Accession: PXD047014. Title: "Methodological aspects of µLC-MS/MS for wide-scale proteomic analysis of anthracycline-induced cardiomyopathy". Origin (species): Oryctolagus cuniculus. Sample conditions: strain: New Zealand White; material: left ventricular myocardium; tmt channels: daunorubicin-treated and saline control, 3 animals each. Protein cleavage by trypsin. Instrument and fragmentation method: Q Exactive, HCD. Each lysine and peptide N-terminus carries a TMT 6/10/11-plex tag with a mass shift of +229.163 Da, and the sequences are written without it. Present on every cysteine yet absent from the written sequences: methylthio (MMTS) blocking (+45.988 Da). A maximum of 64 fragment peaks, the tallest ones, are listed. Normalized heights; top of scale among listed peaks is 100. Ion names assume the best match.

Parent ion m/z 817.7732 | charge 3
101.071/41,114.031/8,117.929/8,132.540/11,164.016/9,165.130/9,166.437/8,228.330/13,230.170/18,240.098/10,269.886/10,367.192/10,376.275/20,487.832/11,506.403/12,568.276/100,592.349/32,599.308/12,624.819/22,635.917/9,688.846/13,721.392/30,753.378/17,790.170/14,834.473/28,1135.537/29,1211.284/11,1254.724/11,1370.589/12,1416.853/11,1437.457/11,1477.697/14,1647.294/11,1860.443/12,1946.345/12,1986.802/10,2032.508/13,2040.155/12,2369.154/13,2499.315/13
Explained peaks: 376.275 y1; 592.349 y3; 721.392 y4; 834.473 y5; 1135.537 b8; 568.276 b8^2; 624.819 b9^2; 688.846 b10^2; 101.071 immonium Q; 230.170 tag ion
Top candidate: RLEAACTDLQQILESEK [0.90]
Molecular formula: C98[13C]8H181N25[15N]2O34S2; Monoisotopic mass: 2450.2915 Da; Mass error: +2.6 ppm; Cleavages seen: 7 of 16; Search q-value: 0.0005; Precursor neutral mass: 2450.298 Da; Residues whose order the peaks leave open: R1-D8, Q11-I12, S15-E16